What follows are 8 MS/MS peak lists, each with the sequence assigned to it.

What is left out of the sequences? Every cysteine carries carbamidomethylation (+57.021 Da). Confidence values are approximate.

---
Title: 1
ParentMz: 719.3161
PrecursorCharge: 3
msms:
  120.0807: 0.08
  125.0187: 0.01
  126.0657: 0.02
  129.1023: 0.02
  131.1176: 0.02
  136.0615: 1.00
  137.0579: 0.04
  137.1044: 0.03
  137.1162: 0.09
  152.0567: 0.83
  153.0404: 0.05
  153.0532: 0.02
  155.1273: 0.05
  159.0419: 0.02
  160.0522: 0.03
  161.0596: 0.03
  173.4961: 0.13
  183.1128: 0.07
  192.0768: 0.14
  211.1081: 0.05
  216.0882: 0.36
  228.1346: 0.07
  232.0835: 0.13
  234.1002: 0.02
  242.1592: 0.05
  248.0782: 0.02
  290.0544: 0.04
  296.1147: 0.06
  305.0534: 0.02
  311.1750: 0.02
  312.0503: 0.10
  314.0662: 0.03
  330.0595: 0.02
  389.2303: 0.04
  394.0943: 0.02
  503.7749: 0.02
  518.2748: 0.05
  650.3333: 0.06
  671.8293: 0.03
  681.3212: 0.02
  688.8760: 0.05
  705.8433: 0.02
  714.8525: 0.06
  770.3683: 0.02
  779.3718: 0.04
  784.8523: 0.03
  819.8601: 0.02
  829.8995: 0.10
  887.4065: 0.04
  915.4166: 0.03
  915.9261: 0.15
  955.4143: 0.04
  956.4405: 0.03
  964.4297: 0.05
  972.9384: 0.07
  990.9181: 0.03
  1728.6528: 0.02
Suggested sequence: LNGDTEEGFNR[Label:13C(6)15N(4)]LS[Phospho]DEFSK[Label:13C(6)15N(2)] 99%
PTMs: a heavy SILAC label on R11, phosphorylation on S13 and a heavy SILAC label on K18 | Intensity explained: 21% | Bond coverage: 5 of 17 | Neutral mass: 2154.926 Da
Fragment annotation:
120.0807  imm. F
137.1162  y1-H2O
155.1273  y1
211.1081  b2-NH3
228.1346  b2
242.1592  y2
389.2303  y3
518.2748  y4
650.3333  y11-H3PO4²⁺
714.8525  y12-H3PO4²⁺
779.3718  y13-H3PO4²⁺
829.8995  y14-H3PO4²⁺
887.4065  y15-H3PO4²⁺
915.9261  y16-H3PO4²⁺
972.9384  y17-H3PO4²⁺

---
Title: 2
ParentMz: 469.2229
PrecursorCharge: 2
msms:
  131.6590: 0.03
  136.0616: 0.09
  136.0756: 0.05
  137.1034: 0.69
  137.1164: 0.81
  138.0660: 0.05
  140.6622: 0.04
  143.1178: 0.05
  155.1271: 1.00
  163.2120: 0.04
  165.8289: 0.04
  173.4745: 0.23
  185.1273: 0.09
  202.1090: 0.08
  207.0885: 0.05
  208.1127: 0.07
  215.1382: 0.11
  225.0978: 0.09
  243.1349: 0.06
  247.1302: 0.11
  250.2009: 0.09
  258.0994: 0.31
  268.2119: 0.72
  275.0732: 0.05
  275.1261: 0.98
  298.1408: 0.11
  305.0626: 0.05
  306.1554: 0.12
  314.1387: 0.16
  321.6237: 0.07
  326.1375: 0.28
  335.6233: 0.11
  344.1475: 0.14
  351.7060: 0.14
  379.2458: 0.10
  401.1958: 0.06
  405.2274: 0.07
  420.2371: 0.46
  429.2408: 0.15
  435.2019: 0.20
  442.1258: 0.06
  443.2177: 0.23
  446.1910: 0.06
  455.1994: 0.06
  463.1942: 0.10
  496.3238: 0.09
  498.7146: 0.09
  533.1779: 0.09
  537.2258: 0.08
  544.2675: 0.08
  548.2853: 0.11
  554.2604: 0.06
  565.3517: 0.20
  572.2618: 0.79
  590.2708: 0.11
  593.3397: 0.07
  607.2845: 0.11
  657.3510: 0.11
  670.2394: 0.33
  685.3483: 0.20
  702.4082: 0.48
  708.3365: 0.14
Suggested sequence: HHS[Phospho]VEIK[Label:13C(6)15N(2)] 99%
PTMs: phosphorylation on S3 and a heavy SILAC label on K7 | Intensity explained: 62% | Bond coverage: 4 of 6 | Neutral mass: 936.431 Da
Fragment annotation:
137.1164  y1-H2O
155.1271  y1
215.1382  internal-EI-CO
243.1349  internal-EI
247.1302  a2
250.2009  y2-H2O
268.2119  y2
275.1261  b2
305.0626  internal-HS[Phospho]
335.6233  b5²⁺
344.1475  b3-H3PO4
351.7060  y6-H3PO4²⁺
379.2458  y3-H2O
420.2371  precursor-H3PO4²⁺
442.1258  b3
443.2177  b4-H3PO4
496.3238  y4
533.1779  internal-HS[Phospho]VE
565.3517  y5-H3PO4
572.2618  b5-H3PO4
670.2394  b5
685.3483  b6-H3PO4
702.4082  y6-H3PO4

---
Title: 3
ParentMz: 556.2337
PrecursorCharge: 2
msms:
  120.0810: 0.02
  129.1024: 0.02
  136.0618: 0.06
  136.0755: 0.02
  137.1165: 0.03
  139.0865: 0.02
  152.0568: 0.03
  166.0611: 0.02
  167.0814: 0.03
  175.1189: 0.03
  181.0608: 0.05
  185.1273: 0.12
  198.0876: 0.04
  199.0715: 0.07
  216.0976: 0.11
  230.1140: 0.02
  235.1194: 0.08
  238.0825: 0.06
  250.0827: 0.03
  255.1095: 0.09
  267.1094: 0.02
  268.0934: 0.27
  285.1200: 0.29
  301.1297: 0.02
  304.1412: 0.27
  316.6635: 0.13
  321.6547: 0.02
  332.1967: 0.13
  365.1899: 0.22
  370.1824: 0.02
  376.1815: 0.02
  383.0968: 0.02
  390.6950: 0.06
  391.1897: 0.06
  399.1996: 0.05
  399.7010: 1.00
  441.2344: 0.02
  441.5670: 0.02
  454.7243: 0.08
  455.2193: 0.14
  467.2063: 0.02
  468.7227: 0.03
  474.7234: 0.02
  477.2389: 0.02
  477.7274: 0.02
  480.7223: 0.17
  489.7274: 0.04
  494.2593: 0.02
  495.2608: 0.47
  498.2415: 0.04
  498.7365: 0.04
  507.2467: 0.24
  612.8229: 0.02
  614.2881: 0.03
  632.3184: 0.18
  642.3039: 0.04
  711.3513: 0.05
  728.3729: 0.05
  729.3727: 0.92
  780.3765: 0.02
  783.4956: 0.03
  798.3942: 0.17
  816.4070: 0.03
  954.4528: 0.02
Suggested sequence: SQS[Phospho]PHYFR[Label:13C(6)15N(4)] 99%
PTMs: phosphorylation on S3 and a heavy SILAC label on R8 | Intensity explained: 65% | Bond coverage: 6 of 7 | Neutral mass: 1110.453 Da
Fragment annotation:
120.0810  imm. F
136.0755  imm. Y
185.1273  y1
198.0876  b2-H2O
199.0715  b2-NH3
216.0976  b2
235.1194  internal-PH
285.1200  b3-H3PO4
301.1297  internal-HY
316.6635  y4²⁺
332.1967  y2
365.1899  y5²⁺
383.0968  b3
399.7010  y6-H3PO4²⁺
495.2608  y3
507.2467  precursor-H3PO4²⁺
632.3184  y4
729.3727  y5
798.3942  y6-H3PO4

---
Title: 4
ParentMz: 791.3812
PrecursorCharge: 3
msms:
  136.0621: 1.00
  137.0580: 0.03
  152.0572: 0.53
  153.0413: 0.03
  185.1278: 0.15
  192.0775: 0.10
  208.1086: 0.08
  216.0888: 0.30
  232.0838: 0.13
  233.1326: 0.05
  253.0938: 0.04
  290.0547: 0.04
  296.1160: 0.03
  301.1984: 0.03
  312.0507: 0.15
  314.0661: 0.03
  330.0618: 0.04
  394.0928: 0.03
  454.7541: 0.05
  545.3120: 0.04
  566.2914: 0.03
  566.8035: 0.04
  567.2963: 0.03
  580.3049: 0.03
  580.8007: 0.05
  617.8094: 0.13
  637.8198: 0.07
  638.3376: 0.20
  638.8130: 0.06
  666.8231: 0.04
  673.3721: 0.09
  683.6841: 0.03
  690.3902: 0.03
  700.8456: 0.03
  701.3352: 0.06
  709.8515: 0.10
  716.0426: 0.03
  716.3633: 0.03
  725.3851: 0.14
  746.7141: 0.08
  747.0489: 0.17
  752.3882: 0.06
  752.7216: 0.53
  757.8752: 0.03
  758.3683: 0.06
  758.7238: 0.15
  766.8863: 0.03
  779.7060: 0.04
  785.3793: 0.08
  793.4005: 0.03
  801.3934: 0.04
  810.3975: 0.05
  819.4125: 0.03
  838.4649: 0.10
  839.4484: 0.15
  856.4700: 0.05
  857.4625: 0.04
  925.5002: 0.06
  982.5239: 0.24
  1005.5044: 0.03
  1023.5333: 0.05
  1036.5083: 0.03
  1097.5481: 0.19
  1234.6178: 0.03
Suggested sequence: QPGLR[Label:13C(6)15N(4)]QPS[Phospho]PSHDGSLSPLQDR[Label:13C(6)15N(4)] 90%; else QPGLR[Label:13C(6)15N(4)]QPSPS[Phospho]HDGSLSPLQDR[Label:13C(6)15N(4)] 10%
The doubt is over which residue is modified.
PTMs: a heavy SILAC label on R5, phosphorylation on S8 and a heavy SILAC label on R21 | Intensity explained: 28% | Bond coverage: 9 of 20 | Neutral mass: 2371.122 Da
Fragment annotation for the first candidate:
185.1278  y1
208.1086  b2-H2O
545.3120  b5-NH3
617.8094  y11²⁺
673.3721  b6-NH3
690.3902  b6
700.8456  y13-H2O²⁺
701.3352  y13-NH3²⁺
709.8515  y13²⁺
725.3851  y6
758.7238  precursor-H3PO4³⁺
785.3793  precursor-H2O³⁺
838.4649  y7
856.4700  b8-H3PO4
857.4625  b8-H3PO4 isotope
925.5002  y8
982.5239  y9
1036.5083  y18-H2O²⁺
1097.5481  y10
1234.6178  y11

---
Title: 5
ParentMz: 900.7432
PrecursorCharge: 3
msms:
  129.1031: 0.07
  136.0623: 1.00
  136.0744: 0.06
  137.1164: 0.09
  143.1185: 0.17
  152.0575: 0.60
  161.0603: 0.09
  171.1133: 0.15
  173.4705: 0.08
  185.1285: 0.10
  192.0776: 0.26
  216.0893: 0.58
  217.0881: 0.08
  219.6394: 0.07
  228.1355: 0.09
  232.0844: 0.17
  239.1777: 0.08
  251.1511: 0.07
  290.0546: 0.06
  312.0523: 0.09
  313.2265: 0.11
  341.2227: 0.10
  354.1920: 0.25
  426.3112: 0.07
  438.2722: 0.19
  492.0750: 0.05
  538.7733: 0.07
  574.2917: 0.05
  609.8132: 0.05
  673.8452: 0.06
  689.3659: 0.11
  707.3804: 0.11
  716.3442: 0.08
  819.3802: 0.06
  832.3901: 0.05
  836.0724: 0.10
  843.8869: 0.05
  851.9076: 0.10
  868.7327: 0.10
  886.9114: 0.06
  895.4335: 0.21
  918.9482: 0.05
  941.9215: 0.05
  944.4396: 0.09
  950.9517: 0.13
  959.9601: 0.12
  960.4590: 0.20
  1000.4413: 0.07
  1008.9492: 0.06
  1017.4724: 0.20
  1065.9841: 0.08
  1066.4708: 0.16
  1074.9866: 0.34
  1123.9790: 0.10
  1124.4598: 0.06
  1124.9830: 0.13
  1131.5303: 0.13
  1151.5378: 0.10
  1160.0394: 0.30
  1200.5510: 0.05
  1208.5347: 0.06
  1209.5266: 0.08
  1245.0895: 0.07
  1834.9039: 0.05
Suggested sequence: LGLGLDDESNNQQAAATQS[Phospho]PGDSR[Label:13C(6)15N(4)]R[Label:13C(6)15N(4)] 90%; else LGLGLDDESNNQQAAAT[Phospho]QSPGDSR[Label:13C(6)15N(4)]R[Label:13C(6)15N(4)] 10%
The doubt is over which residue is modified.
PTMs: phosphorylation on S19, a heavy SILAC label on R24 and a heavy SILAC label on R25 | Intensity explained: 46% | Bond coverage: 10 of 24 | Neutral mass: 2699.208 Da
Fragment annotation for the first candidate:
143.1185  a2
171.1133  b2
185.1285  y1
217.0881  internal-ES
219.6394  y3²⁺
228.1355  internal-GLG
313.2265  a4
341.2227  b4
354.1920  y6²⁺
438.2722  y3
538.7733  y10-H3PO4²⁺
574.2917  y11-H3PO4²⁺
609.8132  y12-H3PO4²⁺
673.8452  y13-H3PO4²⁺
689.3659  y6-H2O
707.3804  y6
843.8869  y15²⁺
851.9076  y16-H3PO4²⁺
895.4335  y17-H3PO4²⁺
944.4396  y17²⁺
959.9601  y18-H3PO4²⁺
960.4590  y18-H3PO4²⁺ isotope
1000.4413  y18-NH3²⁺
1008.9492  y18²⁺
1017.4724  y19-H3PO4²⁺
1066.4708  y19²⁺
1074.9866  y20-H3PO4²⁺
1123.9790  y20²⁺
1131.5303  y21-H3PO4²⁺
1160.0394  y22-H3PO4²⁺
1245.0895  y24-H3PO4²⁺

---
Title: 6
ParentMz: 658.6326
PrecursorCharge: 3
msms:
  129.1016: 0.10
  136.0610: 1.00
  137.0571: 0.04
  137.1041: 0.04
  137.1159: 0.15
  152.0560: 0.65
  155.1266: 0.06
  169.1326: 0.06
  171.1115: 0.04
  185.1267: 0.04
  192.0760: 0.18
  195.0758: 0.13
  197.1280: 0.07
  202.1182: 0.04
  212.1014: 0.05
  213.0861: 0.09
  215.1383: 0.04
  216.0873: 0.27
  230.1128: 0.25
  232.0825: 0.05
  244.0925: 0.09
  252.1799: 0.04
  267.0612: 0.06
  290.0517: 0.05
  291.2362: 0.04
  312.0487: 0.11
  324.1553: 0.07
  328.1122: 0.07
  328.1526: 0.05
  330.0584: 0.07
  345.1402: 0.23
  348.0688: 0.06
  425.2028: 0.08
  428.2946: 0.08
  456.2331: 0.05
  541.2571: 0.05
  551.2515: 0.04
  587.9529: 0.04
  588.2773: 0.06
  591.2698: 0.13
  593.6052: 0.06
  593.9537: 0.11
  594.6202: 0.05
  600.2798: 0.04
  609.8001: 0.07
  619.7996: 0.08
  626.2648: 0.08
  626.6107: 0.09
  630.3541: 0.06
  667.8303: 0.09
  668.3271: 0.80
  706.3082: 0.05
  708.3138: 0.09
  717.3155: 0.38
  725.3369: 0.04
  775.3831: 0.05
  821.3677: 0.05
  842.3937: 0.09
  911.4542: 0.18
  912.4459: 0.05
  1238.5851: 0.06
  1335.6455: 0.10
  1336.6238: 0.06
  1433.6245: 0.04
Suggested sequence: TQDPVPPETPS[Phospho]DSDHK[Label:13C(6)15N(2)]K[Label:13C(6)15N(2)] 90%
PTMs: phosphorylation on S11, a heavy SILAC label on K16 and a heavy SILAC label on K17 | Intensity explained: 42% | Bond coverage: 7 of 16 | Neutral mass: 1972.876 Da
Fragment annotation:
137.1159  y1-H2O
155.1266  y1
202.1182  a2
212.1014  b2-H2O
213.0861  b2-NH3
230.1128  b2
291.2362  y2
324.1553  internal-PPE
328.1122  b3-NH3
328.1526  internal-PET
345.1402  b3
425.2028  internal-PPET
428.2946  y3
456.2331  y8-H3PO4²⁺
541.2571  b5
619.7996  y11-H3PO4²⁺
630.3541  y5
668.3271  y12-H3PO4²⁺
708.3138  y12-H2O²⁺
717.3155  y12²⁺
911.4542  y8-H3PO4
912.4459  y8-H3PO4 isotope
1238.5851  y11-H3PO4
1335.6455  y12-H3PO4
1433.6245  y12

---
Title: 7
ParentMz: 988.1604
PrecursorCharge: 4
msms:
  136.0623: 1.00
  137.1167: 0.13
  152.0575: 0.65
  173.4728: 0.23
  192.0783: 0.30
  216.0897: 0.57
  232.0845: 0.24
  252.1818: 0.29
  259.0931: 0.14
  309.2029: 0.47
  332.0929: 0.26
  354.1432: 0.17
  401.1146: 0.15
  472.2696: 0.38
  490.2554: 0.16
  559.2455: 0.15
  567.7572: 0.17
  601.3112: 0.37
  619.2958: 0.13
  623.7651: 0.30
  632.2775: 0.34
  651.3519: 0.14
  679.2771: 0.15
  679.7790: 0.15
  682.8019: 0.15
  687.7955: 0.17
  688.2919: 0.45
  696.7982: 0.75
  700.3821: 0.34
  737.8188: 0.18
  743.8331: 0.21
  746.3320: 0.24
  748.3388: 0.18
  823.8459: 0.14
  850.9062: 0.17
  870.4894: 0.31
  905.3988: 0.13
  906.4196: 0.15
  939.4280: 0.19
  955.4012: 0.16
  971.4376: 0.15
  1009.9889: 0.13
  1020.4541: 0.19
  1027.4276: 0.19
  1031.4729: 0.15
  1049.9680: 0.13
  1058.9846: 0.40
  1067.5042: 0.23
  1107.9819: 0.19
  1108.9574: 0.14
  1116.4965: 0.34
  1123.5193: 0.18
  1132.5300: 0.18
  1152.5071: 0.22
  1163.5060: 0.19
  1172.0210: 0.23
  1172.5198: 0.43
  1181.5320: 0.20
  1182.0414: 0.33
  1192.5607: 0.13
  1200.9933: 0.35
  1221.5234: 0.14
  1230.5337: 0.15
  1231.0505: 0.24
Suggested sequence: TDHK[Label:13C(6)15N(2)]EENTGNEEVEDGTEETLS[Phospho]QHS[Phospho]DGIVEYGPK[Label:13C(6)15N(2)] 90%
PTMs: a heavy SILAC label on K4, phosphorylation on S22, phosphorylation on S25 and a heavy SILAC label on K34 | Intensity explained: 50% | Bond coverage: 17 of 33 | Neutral mass: 3948.612 Da
Fragment annotation:
137.1167  y1-H2O
252.1818  y2
259.0931  internal-EE
309.2029  y3
354.1432  b3
472.2696  y4
490.2554  b4
559.2455  b10-NH3²⁺
567.7572  b10²⁺
601.3112  y5
619.2958  b5
623.7651  b11-NH3²⁺
632.2775  b11²⁺
687.7955  b12-H2O²⁺
688.2919  b12-NH3²⁺
696.7982  b12²⁺
700.3821  y6
737.8188  b13-NH3²⁺
743.8331  y13-H3PO4²⁺
746.3320  b13²⁺
748.3388  b6
850.9062  y15-H3PO4²⁺
870.4894  y8
955.4012  y16-H2O²⁺
1020.4541  b9
1058.9846  y19-H3PO4²⁺
1107.9819  y19²⁺
1116.4965  b10-H2O
1152.5071  y10
1230.5337  y22-H3PO4²⁺
1231.0505  y22-H3PO4²⁺ isotope

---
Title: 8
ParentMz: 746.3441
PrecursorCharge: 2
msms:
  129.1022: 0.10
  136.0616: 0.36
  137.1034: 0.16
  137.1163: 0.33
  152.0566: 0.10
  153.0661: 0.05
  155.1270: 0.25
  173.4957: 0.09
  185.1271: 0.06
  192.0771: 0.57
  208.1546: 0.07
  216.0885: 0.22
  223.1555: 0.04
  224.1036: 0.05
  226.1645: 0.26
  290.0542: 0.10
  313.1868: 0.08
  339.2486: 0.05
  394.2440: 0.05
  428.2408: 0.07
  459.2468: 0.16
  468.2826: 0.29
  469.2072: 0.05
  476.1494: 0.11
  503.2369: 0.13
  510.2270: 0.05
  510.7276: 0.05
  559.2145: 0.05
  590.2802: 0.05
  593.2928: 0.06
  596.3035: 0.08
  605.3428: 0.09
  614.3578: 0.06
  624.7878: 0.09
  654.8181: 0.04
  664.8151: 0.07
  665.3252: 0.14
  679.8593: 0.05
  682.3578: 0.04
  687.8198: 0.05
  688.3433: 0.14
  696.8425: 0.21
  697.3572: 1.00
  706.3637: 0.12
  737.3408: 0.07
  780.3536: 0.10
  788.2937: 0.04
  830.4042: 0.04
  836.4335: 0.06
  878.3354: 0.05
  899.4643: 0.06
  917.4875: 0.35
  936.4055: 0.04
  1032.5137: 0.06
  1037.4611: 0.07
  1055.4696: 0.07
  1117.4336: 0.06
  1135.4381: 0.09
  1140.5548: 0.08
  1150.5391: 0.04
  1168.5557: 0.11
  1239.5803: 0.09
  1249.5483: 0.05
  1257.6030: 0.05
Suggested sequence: LNR[Label:13C(6)15N(4)]SDS[Phospho]DSSTLAK[Label:13C(6)15N(2)] 90%; else LNR[Label:13C(6)15N(4)]S[Phospho]DSDSSTLAK[Label:13C(6)15N(2)] 10%
The doubt is over which residue is modified.
PTMs: a heavy SILAC label on R3, phosphorylation on S6 and a heavy SILAC label on K13 | Intensity explained: 36% | Bond coverage: 6 of 12 | Neutral mass: 1490.674 Da
Fragment annotation for the first candidate:
137.1163  y1-H2O
155.1270  y1
208.1546  y2-H2O
226.1645  y2
339.2486  y3
394.2440  b3
596.3035  b5
614.3578  y6
665.3252  b6-H3PO4
697.3572  precursor-H3PO4²⁺
737.3408  precursor-H2O²⁺
780.3536  b7-H3PO4
878.3354  b7
1055.4696  b10-H3PO4
1135.4381  b10-H2O
1168.5557  b11-H3PO4
1239.5803  b12-H3PO4

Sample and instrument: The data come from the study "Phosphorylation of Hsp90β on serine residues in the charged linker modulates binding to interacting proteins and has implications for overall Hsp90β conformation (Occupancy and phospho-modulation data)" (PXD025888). The biological source of the sample is Homo sapiens. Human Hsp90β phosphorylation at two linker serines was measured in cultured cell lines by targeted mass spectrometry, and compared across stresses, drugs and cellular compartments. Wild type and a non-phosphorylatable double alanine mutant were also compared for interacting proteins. Acquisition instrument: Orbitrap Fusion.